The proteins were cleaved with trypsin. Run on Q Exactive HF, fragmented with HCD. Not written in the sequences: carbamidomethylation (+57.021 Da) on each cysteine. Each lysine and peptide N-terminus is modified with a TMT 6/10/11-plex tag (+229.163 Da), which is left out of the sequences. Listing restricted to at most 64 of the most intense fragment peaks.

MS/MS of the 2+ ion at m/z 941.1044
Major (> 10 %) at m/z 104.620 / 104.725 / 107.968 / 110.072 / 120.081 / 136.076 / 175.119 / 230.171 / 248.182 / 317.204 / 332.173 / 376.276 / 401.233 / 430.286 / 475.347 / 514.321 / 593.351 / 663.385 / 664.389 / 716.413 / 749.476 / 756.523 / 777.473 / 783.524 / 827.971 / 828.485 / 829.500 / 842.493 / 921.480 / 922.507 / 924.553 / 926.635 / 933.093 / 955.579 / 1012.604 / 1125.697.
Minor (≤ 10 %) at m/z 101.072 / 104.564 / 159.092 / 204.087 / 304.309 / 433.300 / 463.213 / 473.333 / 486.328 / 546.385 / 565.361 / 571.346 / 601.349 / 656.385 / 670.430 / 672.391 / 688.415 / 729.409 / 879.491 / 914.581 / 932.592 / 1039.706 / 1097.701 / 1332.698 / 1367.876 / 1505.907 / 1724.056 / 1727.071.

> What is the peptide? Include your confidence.
GNIGTGLLGLPLAVK - 0.99

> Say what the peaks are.
230.171  tag ion
376.276  y1
401.233  b2
475.347  y2
486.328  a3
514.321  b3
546.385  y3
571.346  b4
672.391  b5
729.409  b6
756.523  y5
842.493  b7
926.635  y7
932.592  precursor-NH3 2+
933.093  precursor-NH3 2+ isotope
955.579  b8
1012.604  b9
1039.706  y8
1097.701  a10
1125.697  b10
1367.876  y12
1505.907  b14

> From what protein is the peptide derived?
Proton-coupled amino acid transporter 1 (Slc36a1, Q924A5), residues 58 to 72.

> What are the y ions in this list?
y1, y2, y3, y5, y7, y8 and y12.